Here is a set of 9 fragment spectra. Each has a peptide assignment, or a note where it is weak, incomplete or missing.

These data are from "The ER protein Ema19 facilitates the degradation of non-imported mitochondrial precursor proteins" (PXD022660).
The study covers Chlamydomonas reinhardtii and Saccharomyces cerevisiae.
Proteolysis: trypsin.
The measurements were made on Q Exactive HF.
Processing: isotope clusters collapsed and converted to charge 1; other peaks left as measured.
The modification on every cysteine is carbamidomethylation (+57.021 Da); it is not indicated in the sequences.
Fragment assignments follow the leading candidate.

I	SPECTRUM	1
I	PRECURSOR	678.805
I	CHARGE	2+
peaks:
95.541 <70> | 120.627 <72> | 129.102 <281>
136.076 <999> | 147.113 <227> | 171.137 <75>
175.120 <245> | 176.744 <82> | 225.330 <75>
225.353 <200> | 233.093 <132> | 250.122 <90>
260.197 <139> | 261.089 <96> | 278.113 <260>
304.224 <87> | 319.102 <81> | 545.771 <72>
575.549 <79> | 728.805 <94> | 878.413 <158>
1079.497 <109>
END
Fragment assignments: {"129.102": "y1-H2O", "136.076": "immonium Y", "147.113": "y1", "250.122": "a2", "260.197": "y2", "261.089": "b2-NH3", "278.113": "b2", "878.413": "y8", "1079.497": "y10"}
Leading candidate: YNNSSNTSNDIK
Match probability: 0.90
Also possible: nothing close
Monoisotopic mass: 1355.5953 Da
Share of listed intensity explained: 63%
Species: Saccharomyces cerevisiae
Observed mass: 1355.595 Da

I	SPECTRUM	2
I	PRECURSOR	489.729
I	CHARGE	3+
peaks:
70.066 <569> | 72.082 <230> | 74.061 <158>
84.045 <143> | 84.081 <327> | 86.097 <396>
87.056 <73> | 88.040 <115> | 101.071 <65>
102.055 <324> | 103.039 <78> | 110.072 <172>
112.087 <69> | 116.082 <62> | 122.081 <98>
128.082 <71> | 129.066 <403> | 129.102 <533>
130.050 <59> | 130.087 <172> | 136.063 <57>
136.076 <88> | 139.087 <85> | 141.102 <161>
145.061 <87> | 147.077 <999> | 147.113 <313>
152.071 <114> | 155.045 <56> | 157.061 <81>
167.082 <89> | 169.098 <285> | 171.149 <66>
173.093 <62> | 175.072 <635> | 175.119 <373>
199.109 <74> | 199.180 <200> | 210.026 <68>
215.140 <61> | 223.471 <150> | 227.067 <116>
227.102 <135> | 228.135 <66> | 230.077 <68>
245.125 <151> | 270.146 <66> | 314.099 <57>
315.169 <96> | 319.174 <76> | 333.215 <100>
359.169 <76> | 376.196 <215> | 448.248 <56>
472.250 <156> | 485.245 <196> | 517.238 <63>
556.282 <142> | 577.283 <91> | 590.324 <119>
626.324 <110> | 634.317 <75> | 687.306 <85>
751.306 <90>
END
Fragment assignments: none
Leading candidate: not identified
Observed mass: 1466.165 Da

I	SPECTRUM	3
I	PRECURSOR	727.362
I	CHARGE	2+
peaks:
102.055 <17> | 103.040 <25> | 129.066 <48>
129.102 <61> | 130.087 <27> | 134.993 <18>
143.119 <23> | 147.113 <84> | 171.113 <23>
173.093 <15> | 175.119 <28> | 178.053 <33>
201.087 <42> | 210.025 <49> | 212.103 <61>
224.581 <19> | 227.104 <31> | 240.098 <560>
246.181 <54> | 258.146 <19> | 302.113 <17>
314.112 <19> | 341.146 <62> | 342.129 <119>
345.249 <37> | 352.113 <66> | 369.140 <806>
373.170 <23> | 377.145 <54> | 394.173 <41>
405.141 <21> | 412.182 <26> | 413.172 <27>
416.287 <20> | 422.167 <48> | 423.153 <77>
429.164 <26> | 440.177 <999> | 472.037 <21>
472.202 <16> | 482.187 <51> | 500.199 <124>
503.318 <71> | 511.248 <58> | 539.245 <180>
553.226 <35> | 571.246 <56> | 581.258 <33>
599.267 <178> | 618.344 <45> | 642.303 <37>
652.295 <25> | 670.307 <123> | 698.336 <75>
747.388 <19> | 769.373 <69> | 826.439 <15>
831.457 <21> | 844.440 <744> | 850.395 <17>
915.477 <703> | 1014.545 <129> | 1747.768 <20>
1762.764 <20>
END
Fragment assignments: none
Leading candidate: no peptide assigned
Observed mass: 1452.709 Da

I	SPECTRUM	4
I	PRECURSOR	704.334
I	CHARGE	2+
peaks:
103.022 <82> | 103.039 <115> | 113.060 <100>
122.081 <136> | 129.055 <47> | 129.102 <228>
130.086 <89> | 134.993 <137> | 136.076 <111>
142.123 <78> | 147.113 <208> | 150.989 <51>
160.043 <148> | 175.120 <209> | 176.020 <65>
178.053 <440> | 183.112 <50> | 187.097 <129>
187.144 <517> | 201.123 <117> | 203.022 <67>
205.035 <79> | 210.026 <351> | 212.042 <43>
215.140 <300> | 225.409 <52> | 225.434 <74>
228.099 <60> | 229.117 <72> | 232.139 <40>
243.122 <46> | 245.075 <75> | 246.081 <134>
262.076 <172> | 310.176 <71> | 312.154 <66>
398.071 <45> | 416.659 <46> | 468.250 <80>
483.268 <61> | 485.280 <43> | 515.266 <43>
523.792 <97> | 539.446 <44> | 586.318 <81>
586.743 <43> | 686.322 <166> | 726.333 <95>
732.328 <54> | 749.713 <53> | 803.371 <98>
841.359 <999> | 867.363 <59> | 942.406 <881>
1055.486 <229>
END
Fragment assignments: none
Leading candidate: no reliable match
Observed mass: 1406.653 Da

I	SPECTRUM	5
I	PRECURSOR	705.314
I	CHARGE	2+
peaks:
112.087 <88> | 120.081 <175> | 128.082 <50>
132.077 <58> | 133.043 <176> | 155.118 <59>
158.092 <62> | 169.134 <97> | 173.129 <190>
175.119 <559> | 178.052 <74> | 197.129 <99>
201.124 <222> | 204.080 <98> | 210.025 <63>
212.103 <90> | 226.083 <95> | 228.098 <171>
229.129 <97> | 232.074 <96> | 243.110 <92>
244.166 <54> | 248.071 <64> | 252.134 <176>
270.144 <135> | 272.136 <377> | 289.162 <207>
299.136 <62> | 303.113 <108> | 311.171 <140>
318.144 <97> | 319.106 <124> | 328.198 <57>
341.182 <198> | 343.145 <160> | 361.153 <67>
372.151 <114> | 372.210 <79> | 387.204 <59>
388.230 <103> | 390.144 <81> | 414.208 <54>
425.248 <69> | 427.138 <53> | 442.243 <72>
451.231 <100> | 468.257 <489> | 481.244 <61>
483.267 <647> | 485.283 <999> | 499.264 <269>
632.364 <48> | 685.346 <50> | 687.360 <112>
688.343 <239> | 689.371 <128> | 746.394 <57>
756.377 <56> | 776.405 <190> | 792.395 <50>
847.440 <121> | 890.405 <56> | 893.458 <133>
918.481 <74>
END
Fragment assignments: none
Leading candidate: unidentified
Observed mass: 1408.613 Da

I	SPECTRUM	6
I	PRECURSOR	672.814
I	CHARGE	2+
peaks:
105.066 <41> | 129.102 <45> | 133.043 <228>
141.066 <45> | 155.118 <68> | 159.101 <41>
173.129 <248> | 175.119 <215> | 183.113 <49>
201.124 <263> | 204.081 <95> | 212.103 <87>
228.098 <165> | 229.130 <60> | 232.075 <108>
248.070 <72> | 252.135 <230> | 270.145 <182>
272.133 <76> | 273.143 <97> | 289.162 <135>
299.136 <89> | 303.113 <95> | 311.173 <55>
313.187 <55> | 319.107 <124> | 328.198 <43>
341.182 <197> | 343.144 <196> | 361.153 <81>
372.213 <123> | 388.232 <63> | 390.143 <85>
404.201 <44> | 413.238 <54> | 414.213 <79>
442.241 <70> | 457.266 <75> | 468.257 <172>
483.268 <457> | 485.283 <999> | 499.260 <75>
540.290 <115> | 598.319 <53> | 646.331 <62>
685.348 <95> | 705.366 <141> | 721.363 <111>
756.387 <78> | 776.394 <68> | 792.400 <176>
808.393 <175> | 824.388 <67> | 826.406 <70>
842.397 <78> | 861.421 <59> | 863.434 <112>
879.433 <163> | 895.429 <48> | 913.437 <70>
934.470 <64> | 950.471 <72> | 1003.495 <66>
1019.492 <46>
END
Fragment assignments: none
Leading candidate: no confident match
Observed mass: 1343.613 Da

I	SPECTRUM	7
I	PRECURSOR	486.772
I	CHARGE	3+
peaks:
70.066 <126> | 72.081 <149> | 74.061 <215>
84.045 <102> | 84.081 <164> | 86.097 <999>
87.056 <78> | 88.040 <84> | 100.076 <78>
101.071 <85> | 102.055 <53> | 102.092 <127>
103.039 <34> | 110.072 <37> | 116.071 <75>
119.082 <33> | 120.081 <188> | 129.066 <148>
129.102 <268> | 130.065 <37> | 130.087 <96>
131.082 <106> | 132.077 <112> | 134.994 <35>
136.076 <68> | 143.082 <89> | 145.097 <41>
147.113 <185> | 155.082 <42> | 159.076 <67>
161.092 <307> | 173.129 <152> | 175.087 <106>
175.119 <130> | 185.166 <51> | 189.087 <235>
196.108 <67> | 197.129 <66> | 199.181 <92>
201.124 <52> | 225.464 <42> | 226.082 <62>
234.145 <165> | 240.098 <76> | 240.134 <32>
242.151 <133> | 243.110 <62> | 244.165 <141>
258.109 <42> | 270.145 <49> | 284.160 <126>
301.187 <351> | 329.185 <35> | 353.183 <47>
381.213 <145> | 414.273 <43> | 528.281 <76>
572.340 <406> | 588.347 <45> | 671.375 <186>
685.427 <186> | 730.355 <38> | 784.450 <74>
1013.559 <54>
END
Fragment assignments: none
Leading candidate: no confident match
Observed mass: 1457.294 Da

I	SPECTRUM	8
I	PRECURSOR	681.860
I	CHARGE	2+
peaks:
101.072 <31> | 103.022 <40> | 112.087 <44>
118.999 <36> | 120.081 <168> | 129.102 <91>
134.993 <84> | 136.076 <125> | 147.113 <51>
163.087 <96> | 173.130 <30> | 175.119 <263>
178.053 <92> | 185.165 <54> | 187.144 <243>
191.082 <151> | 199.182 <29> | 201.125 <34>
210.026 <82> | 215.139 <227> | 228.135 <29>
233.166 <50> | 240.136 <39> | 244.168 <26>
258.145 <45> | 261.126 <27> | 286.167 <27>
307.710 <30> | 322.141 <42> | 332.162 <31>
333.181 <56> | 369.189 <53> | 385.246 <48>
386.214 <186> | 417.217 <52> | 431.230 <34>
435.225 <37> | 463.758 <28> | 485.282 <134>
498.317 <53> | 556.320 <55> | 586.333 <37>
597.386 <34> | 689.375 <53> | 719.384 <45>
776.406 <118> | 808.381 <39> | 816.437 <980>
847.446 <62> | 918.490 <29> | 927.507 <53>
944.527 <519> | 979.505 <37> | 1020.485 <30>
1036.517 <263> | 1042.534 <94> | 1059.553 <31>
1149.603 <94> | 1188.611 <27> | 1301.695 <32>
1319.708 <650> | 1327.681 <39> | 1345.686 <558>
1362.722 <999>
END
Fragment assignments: none
Leading candidate: no reliable match
Observed mass: 1361.705 Da

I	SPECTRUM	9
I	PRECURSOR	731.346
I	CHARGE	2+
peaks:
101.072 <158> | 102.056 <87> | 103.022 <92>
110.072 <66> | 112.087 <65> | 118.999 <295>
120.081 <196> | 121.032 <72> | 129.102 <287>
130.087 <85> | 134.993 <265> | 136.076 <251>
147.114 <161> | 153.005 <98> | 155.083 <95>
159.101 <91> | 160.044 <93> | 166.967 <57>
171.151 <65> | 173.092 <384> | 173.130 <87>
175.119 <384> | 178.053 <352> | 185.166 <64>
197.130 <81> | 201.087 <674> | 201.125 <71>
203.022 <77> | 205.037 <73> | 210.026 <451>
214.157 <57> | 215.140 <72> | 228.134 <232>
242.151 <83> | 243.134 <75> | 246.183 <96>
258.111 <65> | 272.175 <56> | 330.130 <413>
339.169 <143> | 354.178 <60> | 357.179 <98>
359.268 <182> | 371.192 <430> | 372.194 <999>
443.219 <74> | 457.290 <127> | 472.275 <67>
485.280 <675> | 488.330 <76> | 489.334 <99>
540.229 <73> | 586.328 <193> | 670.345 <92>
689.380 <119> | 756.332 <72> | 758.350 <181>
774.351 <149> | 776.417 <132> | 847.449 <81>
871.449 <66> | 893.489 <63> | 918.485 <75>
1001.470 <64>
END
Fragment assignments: none
Leading candidate: no reliable match
Observed mass: 1460.677 Da